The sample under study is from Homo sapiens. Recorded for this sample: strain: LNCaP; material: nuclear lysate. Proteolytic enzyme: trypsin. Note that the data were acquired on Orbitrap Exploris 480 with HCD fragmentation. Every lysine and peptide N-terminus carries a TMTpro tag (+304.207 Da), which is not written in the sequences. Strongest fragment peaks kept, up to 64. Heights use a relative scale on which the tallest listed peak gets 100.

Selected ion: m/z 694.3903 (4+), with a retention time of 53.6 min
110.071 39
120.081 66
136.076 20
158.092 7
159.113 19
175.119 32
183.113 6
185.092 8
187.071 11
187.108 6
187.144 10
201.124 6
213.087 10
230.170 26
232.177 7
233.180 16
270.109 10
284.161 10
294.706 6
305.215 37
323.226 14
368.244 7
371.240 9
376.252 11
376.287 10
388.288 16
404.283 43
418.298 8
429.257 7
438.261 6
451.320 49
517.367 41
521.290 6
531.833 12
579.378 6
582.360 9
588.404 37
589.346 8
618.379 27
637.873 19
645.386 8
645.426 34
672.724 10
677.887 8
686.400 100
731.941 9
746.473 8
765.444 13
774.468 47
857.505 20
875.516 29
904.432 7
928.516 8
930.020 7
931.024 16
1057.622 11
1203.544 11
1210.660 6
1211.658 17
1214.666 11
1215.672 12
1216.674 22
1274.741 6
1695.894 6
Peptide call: VLAGETLSVNDPPDVLDRQK [near certain, 99%]
Chemical formula: C109[13C]14H206N28[15N]4O39 | Calculated monoisotopic mass: 2773.5471 Da | Precursor error: -5.4 ppm | Share of listed intensity explained: 53% | Backbone bonds with an ion: 13 of 19 | Source protein: Interleukin enhancer-binding factor 3 (ILF3, Q12906) | Residues: 183-202 | Precursor neutral mass: 2773.532 Da | Order not fixed by the main ion series: L7-D11, V15-D17
Fragment ions: int. SV-CO = 159.113, int. LS-H2O = 183.113, int. DP-CO = 185.092, int. GE = 187.071, int. SV = 187.108, int. LS = 201.124, int. DP = 213.087, cleaved tag = 305.215, y3++ = 368.244, a1 = 376.287, b1 = 404.283, y1 = 451.320, b2 = 517.367, y6++ = 531.833, y2 = 579.378, b3 = 588.404, y7++ = 589.346, y8++ = 637.873, b4 = 645.426, y9-NH3++ = 677.887, y9++ = 686.400, a5 = 746.473, b5 = 774.468, b6-H2O = 857.505, b6 = 875.516, b8-H2O = 1057.622, y8 = 1274.741